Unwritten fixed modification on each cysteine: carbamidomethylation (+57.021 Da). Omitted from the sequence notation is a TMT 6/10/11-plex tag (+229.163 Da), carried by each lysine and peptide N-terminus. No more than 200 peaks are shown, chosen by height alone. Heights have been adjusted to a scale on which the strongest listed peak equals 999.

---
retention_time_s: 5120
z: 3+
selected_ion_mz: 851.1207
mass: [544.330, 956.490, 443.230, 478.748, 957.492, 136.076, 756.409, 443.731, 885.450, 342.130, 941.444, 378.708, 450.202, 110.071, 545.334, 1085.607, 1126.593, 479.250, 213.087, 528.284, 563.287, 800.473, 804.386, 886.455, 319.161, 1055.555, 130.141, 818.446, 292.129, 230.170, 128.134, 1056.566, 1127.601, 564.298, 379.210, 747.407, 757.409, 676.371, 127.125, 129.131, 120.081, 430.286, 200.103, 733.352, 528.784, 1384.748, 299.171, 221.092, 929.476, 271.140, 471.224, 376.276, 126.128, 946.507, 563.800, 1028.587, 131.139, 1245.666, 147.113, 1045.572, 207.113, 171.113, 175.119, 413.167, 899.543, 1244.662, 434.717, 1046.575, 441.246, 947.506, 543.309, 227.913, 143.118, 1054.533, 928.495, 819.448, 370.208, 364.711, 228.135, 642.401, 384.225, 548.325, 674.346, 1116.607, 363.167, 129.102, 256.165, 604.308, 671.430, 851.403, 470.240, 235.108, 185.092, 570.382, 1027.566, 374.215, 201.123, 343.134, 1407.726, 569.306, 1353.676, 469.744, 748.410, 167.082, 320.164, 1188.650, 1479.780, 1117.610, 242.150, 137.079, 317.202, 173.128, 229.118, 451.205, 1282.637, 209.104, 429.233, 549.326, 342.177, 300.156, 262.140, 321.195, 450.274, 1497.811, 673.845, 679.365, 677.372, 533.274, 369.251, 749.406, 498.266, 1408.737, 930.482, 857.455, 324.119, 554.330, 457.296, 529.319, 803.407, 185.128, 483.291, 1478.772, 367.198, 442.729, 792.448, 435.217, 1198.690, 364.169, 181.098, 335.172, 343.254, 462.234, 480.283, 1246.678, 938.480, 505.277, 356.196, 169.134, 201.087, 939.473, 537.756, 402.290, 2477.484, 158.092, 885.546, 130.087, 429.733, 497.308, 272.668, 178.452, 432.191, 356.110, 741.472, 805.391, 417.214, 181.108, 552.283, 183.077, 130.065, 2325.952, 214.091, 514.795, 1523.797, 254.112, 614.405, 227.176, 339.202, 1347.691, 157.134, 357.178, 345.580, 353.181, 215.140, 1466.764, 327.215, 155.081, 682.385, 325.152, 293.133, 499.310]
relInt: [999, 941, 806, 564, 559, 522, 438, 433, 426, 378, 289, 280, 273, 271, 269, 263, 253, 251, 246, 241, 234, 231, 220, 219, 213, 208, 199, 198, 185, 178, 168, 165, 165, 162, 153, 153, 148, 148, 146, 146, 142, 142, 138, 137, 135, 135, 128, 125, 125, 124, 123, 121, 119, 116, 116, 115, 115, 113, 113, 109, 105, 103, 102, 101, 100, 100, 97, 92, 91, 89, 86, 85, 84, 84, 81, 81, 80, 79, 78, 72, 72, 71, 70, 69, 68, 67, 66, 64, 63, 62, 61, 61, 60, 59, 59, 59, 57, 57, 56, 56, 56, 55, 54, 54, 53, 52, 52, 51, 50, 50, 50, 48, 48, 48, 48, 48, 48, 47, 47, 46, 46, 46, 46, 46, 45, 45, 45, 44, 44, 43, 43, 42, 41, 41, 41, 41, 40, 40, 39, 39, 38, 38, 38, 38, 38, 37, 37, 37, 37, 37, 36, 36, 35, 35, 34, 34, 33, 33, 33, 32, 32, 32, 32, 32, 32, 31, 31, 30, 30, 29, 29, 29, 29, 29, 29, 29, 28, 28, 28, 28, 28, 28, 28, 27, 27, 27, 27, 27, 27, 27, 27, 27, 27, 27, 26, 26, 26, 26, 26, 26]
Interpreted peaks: y1 = 175.119 | y3 = 374.215 | y5 = 604.308 | y6 = 733.352 | y7 = 804.386 | y8 = 941.444 | y8++ = 471.224 | y9 = 1054.533 | y11 = 1282.637 | y12 = 1353.676 | y13 = 1466.764 | y14 = 1523.797 | b1 = 343.254 | b2 = 457.296 | b3 = 570.382 | b4 = 671.430 | b5 = 800.473 | b6 = 899.543 | b7 = 1028.587 | b8 = 1085.607 | b9 = 1198.690 | b11 = 1384.748 | y1-NH3 = 158.092 | imm(H) = 110.071 | whole tag = 230.170 | tag reporter = 126.128 | tag reporter = 127.125 | tag reporter = 128.134 | tag reporter = 129.131 | tag reporter = 130.141 | tag reporter = 131.139 | y7 M+1 = 805.391
Possible peptides: {"LNLTEVEGLADLIHAETEAQR": 0.99}
Modified residues: only the fixed ones; Molecular formula: C107[13C]4H184N29[15N]O38; Monoisotopic mass: 2550.3492 Da; Matched intensity: 17%; Source protein: 5-taurinomethyluridine-[tRNA] synthase subunit GTPB3, mitochondrial (GTPBP3, Q969Y2); Position in protein: 153-173; Taxon: Homo sapiens; Precursor neutral mass: 2550.340 Da; Order taken from the database: T17-E18, A19-Q20

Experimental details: The sample was prepared from Homo sapiens. Recorded for this sample: strain: HEK293; material: cell lysate; treatment: anti-myc co-immunoprecipitation (PMP22 bait); extract: anti-myc immunoprecipitate; method: TMT 6-plex, MudPIT LC-MS/MS. The proteins had been digested by trypsin. For these spectra the fragmentation method was HCD.